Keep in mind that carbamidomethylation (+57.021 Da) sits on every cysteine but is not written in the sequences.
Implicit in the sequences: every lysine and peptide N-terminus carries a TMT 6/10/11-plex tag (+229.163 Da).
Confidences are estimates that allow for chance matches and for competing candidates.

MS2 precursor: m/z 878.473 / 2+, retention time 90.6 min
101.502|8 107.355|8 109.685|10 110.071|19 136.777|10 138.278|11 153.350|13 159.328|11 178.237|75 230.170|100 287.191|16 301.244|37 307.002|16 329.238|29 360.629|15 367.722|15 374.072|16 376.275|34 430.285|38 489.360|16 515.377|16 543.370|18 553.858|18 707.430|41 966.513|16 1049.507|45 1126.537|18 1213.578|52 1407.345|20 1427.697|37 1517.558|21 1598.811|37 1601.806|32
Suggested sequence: VTISCSGDMSLK (prob. 99%)
Theoretical neutral mass: 1754.9312 Da | Explained intensity: 57% | Cleavages seen: 8 of 11 | Neutral mass: 1754.931 Da
Ion assignments:
230.17 intact tag
1213.58 y9
1049.51 b8
707.43 y4
430.29 b2
1427.70 y11
301.24 a1
376.28 y1
329.24 b1
543.37 b3
1126.54 y8
489.36 y2
966.51 y7
515.38 a3

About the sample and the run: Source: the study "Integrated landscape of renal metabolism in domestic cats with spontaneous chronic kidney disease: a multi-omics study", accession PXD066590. Species sampled: Felis catus. Conditions of this sample: material: kidney medulla. Proteins were digested with trypsin. Instrument used: Orbitrap Fusion Lumos.